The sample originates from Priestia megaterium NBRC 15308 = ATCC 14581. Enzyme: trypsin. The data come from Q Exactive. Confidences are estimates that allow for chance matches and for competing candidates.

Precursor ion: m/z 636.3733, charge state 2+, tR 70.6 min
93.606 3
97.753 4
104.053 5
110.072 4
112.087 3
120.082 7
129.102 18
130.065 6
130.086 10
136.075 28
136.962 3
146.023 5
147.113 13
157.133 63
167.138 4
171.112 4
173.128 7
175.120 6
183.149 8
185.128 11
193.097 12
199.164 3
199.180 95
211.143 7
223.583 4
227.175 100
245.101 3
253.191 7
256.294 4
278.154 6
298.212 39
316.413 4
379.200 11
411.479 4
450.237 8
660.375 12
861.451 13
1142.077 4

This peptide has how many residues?
It contains 13 residues.

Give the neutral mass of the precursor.
First m/z − 1.00728, then × 2: 1270.732 Da.

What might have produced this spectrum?
1. LLAIGGSPIATMK - almost certain

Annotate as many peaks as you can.
147.11: y1; 278.15: y2; 379.20: y3; 450.24: y4; 660.38: y6; 861.45: y9; 227.18: b2; 298.21: b3; 129.10: y1-18; 130.09: y1-17; 199.18: a2; 157.13: int. LA-28; 171.11: int. IG; 183.15: int. PI-28; 185.13: int. LA; 211.14: int. PI; 104.05: immonium M